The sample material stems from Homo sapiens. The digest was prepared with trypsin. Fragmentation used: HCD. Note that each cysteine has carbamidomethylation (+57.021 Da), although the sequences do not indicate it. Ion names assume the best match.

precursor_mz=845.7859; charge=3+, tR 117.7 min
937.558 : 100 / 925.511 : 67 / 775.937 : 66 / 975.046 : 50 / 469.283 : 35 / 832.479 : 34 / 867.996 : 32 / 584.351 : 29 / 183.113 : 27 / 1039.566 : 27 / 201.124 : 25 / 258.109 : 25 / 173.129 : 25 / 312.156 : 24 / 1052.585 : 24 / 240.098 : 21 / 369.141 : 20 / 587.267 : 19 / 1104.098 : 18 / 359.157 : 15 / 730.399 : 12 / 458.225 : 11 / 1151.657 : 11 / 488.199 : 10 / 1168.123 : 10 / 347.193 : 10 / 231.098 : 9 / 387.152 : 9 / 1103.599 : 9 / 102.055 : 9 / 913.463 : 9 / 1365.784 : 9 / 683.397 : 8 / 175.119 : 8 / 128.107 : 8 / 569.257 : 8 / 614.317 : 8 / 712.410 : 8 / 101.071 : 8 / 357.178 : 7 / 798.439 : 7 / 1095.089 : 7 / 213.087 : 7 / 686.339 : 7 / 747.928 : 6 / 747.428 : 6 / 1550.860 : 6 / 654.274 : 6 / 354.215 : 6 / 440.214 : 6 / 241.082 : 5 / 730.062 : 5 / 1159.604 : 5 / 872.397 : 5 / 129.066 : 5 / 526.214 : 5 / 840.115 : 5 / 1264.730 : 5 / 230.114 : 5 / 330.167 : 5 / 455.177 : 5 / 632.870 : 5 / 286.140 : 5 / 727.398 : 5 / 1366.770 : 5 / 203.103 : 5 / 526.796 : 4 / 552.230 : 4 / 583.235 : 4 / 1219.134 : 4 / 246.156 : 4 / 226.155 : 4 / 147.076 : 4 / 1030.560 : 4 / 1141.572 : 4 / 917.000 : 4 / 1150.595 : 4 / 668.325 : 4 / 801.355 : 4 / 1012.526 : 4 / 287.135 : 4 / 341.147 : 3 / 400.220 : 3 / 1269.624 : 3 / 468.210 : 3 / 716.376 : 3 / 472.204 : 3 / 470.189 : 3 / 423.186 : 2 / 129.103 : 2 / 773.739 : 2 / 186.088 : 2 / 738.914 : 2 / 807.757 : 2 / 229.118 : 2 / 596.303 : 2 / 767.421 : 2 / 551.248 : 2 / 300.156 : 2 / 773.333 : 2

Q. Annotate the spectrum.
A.
  175.119 y1
  246.156 y2
  584.351 y5
  712.410 y6
  937.558 y8
  469.283 y8^2
  1052.585 y9
  526.796 y9^2
  1151.657 y10
  1264.730 y11
  632.870 y11^2
  1365.784 y12
  683.397 y12^2
  747.428 y13^2
  1550.860 y14
  775.937 y14^2
  832.479 y15^2
  867.996 y16^2
  925.511 y17^2
  975.046 y18^2
  1039.566 y19^2
  1103.599 y20^2
  1168.123 y21^2
  201.124 b2
  330.167 b3
  458.225 b4
  587.267 b5
  686.339 b6
  872.397 b8
  738.914 y13-NH3^2
  767.421 y14-NH3^2
  917.000 y17-NH3^2
  1030.560 y19-H2O^2
  1095.089 y20-NH3^2
  1159.604 y21-NH3^2
  183.113 b2-H2O
  312.156 b3-H2O
  440.214 b4-H2O
  569.257 b5-H2O
  668.325 b6-H2O
  173.129 a2
  840.115 precursor-NH3^3
  186.088 internal-GQ
  203.103 internal-TE-CO
  213.087 internal-DP
  226.155 internal-PK
  229.118 internal-EV
  230.114 internal-QT
  231.098 internal-TE
  240.098 internal-EQ-H2O
  258.109 internal-EQ
  286.140 internal-VDA
  287.135 internal-GQT
  300.156 internal-DAI
  341.147 internal-TEQ-H2O
  354.215 internal-PKQ
  357.178 internal-QEV
  359.157 internal-TEQ
  369.141 internal-EQE-H2O
  387.152 internal-EQE
  400.220 internal-IGQT
  472.204 internal-QEVD
  488.199 internal-TEQE
  101.071 imm Q
  102.055 imm E
  747.928 y13^2 13C
  1104.098 y20^2 13C

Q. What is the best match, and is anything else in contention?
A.
- VTEQEVDAIGQTLVDPKQPLQAR (0.99)

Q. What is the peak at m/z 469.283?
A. Peak at m/z 469.283, assigned y8^2: the last 8 residues (PKQPLQAR), charge 2+.

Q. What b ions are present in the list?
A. b2, b3, b4, b5, b6 and b8.

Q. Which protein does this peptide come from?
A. Deoxyhypusine hydroxylase (DOHH, Q9BU89), residues 2 to 24.

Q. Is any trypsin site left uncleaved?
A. 1, located after K17.